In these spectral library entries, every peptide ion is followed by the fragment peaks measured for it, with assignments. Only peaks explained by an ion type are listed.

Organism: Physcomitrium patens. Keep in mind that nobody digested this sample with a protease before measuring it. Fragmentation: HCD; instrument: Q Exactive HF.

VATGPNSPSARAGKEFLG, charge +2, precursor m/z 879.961
1. 171.113|149 [b2]
2. 212.103|90 [int PN]
3. 299.135|68 [int PNS]
4. 311.172|85 [b4-H2O]
5. 609.299|118 [b7-H2O]
6. 627.313|205 [b7]
7. 706.869|193 [y14-H2O 2+]
8. 712.370|411 [b15 2+]
9. 715.875|516 [y14 2+]
10. 744.387|629 [y15 2+]
11. 776.898|111 [b16-H2O 2+]
12. 785.904|399 [b16 2+]
13. 786.404|504 [b16 2+ iso1]
14. 794.909|1000 [y16 2+]
15. 830.427|231 [y17 2+]
16. 830.931|276 [y17 2+ iso1]
17. 833.440|88 [b17-H2O 2+]
18. 833.941|175 [b17-H2O 2+ iso1]
19. 842.446|357 [b17 2+]
20. 870.957|474 [prec-H2O 2+]
21. 871.455|608 [prec-NH3 2+]
22. 877.491|76 [y8]
23. 1038.532|66 [b11]
24. 1109.569|69 [b12]
25. 1132.612|894 [y11]
26. 1219.645|370 [y12]
27. 1294.689|114 [b14]
28. 1333.686|84 [y13]
29. 1412.733|71 [y14-H2O]
30. 1430.739|254 [y14]
31. 1487.760|161 [y15]
32. 1588.809|65 [y16]
Confidence: 99%

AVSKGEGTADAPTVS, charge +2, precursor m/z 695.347
1. 143.118|117 [a2]
2. 171.113|191 [b2]
3. 181.097|368 [int PT-H2O]
4. 199.108|185 [int PT]
5. 205.118|162 [y2]
6. 216.135|89 [int SK]
7. 252.135|73 [int APT-H2O]
8. 270.145|31 [int APT]
9. 280.166|152 [int PTV-H2O]
10. 298.177|81 [int PTV]
11. 385.209|64 [y4-H2O]
12. 403.220|529 [y4]
13. 449.718|39 [b10-H2O 2+]
14. 458.723|161 [b10 2+]
15. 474.257|60 [y5]
16. 485.237|52 [b11-H2O 2+]
17. 494.242|143 [b11 2+]
18. 542.769|56 [b12 2+]
19. 572.305|84 [b6]
20. 584.287|250 [b13-H2O 2+]
21. 593.293|85 [b13 2+]
22. 629.327|41 [b7]
23. 633.822|56 [b14-H2O 2+]
24. 783.399|31 [b9-H2O]
25. 801.411|89 [b9]
26. 898.428|48 [b10-H2O]
27. 916.438|359 [b10]
28. 959.479|44 [a11]
29. 969.464|195 [b11-H2O]
30. 987.475|1000 [b11]
31. 1167.565|417 [b13-H2O]
32. 1185.575|235 [b13]
33. 1219.580|70 [y13]
Confidence: 99%

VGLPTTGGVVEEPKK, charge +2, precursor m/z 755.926
1. 129.102|40 [a2]
2. 147.113|19 [y1]
3. 157.096|24 [b2]
4. 171.112|43 [int GL]
5. 199.107|58 [int PT]
6. 226.154|46 [int PK]
7. 270.181|50 [b3]
8. 372.260|98 [y3]
9. 483.292|20 [y4-H2O]
10. 501.301|30 [y4]
11. 522.290|30 [y10 2+]
12. 551.319|15 [b6-H2O]
13. 569.332|15 [b6]
14. 572.813|30 [y11 2+]
15. 612.335|91 [y5-H2O]
16. 621.340|1000 [y12 2+]
17. 630.347|46 [y5]
18. 677.882|100 [y13 2+]
19. 706.391|31 [y14 2+]
20. 729.414|60 [y6]
21. 746.919|23 [prec-H2O 2+]
22. 782.442|19 [b9]
23. 828.482|23 [y7]
24. 885.503|46 [y8]
25. 942.526|179 [y9]
26. 1043.574|188 [y10]
27. 1139.593|25 [b12]
28. 1144.620|128 [y11]
29. 1223.663|21 [y12-H2O]
30. 1241.674|372 [y12]
Confidence: 99%

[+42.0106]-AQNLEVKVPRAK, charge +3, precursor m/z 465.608
1. 129.102|525 [y1-H2O]
2. 200.139|115 [y2-H2O]
3. 215.139|72 [int LE-CO]
4. 228.134|112 [int NL]
5. 228.171|74 [int VK]
6. 242.113|113 [b2]
7. 243.109|93 [int QN]
8. 243.134|109 [int LE]
9. 339.167|110 [int NLE-H2O]
10. 349.737|77 [y6 2+]
11. 356.156|68 [b3]
12. 357.177|111 [int NLE]
13. 399.273|141 [y7 2+]
14. 454.788|106 [y8-H2O 2+]
15. 463.794|114 [y8 2+]
16. 471.304|785 [y4]
17. 520.335|224 [y9 2+]
18. 570.373|400 [y5]
19. 577.357|628 [y10 2+]
20. 632.380|288 [y11-H2O 2+]
21. 632.874|1000 [y11-NH3 2+]
22. 641.386|583 [y11 2+]
23. 698.468|377 [y6]
24. 797.535|251 [y7]
25. 926.578|184 [y8]
Confidence: 99%

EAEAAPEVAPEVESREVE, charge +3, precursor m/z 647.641
1. 173.092|76 [a2]
2. 201.087|149 [b2]
3. 272.125|71 [int AEA]
4. 298.140|82 [int APE]
5. 312.119|100 [b3-H2O]
6. 326.171|251 [int PEV]
7. 383.156|187 [b4-H2O]
8. 397.209|167 [int APEV]
9. 454.193|118 [b5-H2O]
10. 455.213|72 [int PEVE]
11. 472.204|203 [b5]
12. 537.260|662 [y9 2+]
13. 619.306|174 [y5]
14. 698.300|164 [b7]
15. 748.348|230 [y6]
16. 797.368|172 [b8]
17. 847.416|341 [y7]
18. 868.401|80 [b9]
19. 976.459|171 [y8]
20. 1073.511|1000 [y9]
21. 1144.547|116 [y10]
Confidence: 99%